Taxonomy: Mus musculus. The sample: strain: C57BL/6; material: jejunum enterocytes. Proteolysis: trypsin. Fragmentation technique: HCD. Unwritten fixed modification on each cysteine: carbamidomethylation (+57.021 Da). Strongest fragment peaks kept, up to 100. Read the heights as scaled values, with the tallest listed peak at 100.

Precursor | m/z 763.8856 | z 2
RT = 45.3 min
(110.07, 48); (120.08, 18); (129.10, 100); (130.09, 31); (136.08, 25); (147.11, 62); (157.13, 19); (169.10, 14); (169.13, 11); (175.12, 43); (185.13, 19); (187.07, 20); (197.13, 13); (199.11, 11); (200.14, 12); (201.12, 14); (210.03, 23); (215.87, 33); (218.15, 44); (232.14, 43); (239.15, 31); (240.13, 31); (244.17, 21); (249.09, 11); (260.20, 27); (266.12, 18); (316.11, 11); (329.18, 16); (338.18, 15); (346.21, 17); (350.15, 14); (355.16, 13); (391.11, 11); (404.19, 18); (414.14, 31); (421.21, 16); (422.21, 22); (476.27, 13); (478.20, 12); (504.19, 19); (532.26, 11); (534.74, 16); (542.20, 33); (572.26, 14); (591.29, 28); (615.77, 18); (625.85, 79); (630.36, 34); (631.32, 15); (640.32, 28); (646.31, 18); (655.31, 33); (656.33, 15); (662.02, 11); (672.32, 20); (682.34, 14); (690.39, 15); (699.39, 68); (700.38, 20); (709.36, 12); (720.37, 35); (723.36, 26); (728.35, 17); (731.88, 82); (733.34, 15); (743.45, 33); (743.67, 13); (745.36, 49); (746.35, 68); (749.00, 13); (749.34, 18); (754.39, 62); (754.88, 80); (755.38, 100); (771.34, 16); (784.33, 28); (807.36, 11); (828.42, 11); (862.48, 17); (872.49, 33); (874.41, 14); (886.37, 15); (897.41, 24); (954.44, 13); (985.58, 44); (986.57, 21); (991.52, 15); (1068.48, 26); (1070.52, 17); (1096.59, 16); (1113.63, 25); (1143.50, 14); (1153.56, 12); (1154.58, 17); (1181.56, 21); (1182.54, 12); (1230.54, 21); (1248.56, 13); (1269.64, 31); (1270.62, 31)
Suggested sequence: M[+15.9949]EHQLELGNLQAK - 99%
Modified residues: oxidation on M1
Molecular formula: C64H107N19O22S
Calculated mass: 1525.7559 Da
Precursor mass error: +0.5 ppm
Backbone bonds with an ion: 11 of 12
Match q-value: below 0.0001
Order not shown by the fragments: M1-E2
Peak labels: {"147.11": "y1", "218.15": "y2", "346.21": "y3", "630.36": "y6", "743.45": "y7", "872.49": "y8", "985.58": "y9", "1113.63": "y10", "625.85": "y11²⁺", "414.14": "b3", "542.20": "b4", "784.33": "b6", "897.41": "b7", "954.44": "b8", "1068.48": "b9", "534.74": "b9²⁺", "1181.56": "b10", "591.29": "b10²⁺", "655.31": "b11²⁺", "129.10": "y1-H2O", "130.09": "y1-NH3", "200.14": "y2-H2O", "201.12": "y2-NH3", "329.18": "y3-NH3", "1096.59": "y10-NH3", "350.15": "b3-CH4SO", "478.20": "b4-CH4SO", "646.31": "b11-H2O²⁺", "249.09": "a2", "731.88": "precursor-CH4SO²⁺", "754.88": "precursor-H2O²⁺", "755.38": "precursor-NH3²⁺", "110.07": "immonium H"}